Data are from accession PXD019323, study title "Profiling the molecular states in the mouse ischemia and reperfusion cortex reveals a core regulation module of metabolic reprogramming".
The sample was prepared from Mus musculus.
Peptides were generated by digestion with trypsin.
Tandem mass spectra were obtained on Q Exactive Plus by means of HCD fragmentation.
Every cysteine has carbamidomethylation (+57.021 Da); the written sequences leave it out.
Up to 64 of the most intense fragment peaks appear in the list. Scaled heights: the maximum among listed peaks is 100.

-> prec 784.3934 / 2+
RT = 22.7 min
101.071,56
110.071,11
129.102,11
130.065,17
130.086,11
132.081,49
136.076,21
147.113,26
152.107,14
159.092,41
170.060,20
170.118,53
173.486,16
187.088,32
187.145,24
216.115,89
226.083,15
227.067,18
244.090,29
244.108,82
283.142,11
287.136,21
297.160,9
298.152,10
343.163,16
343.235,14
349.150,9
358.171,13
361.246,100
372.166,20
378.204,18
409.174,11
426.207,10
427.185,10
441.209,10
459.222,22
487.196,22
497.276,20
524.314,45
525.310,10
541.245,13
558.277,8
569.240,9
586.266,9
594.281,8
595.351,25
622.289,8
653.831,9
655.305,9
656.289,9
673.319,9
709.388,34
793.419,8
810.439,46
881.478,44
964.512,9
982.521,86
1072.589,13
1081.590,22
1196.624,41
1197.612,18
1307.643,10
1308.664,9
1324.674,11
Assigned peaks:
ion	m/z
y1	147.113
y2	361.246
y3	524.314
y4	595.351
y5	709.388
y6	810.439
y7	881.478
y8	982.521
y9	1081.590
y10	1196.624
y11	1324.674
b2	244.108
b3	372.166
b4	487.196
b5	586.266
y1-H2O	129.102
y1-NH3	130.086
y2-H2O	343.235
y6-NH3	793.419
y8-H2O	964.512
y11-NH3	1307.643
y11-H2O++	653.831
b5-NH3	569.240
a2	216.115
internal-ATN	287.136
internal-QDV	343.163
internal-NAY	349.150
internal-ATNA	358.171
internal-YK[hydroxyisobutyryl]	378.204
Imm-Q	101.071
Imm-Y	136.076
Imm-W	159.092
Best hit: GWQDVTATNAYK[hydroxyisobutyryl]K
P(correct): 90%
Alternatives: none
Calculated mass: 1566.7678 Da; Intensity explained: 65%; Backbone bonds with an ion: 11 of 12; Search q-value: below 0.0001; Protein match: Tumor protein D52 (Tpd52, Q62393); Residues: 125-137; Organism: Mus musculus; Neutral mass: 1566.772 Da; Order not shown by the fragments: G1-W2